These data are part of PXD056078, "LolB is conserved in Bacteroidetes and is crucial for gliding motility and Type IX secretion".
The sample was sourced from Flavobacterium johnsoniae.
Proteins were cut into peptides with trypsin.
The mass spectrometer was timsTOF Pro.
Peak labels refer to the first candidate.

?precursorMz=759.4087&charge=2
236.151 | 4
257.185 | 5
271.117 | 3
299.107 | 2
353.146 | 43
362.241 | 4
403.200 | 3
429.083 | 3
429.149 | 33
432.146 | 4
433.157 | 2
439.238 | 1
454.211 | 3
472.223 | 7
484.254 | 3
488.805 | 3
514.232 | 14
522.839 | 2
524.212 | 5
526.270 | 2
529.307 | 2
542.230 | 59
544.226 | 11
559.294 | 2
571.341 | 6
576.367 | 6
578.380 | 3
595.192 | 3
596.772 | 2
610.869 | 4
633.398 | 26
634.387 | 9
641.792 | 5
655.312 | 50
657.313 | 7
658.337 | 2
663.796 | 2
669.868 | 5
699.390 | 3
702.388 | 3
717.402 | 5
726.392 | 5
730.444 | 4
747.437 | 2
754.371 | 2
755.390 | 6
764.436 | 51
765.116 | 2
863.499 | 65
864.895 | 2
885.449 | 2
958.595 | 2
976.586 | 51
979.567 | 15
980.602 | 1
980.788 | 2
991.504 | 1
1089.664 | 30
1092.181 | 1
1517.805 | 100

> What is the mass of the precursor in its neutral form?
Multiplying (m/z − 1.00728) by 2 gives a neutral mass of 1516.803 Da.

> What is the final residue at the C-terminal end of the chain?
The residue is lysine (K).

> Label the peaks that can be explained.
p = 1517.805 | y8 = 863.499 | b5 = 542.230 | y9 = 976.586 | y7 = 764.436 | b6 = 655.312 | b4 = 429.149 | y10 = 1089.664 | y6 = 633.398 | a5 = 514.232 | y5 = 576.367 | b5-H2O = 524.212 | a7 = 726.392 | y3 = 362.241 | y11++ = 610.869 | internal-MGTI = 403.200 | y9++ = 488.805 | b7 = 754.371

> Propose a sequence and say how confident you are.
[-17.0265]-QADMLLVMGTISKK
Confidence: 99%

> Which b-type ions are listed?
b4, b5, b6 and b7.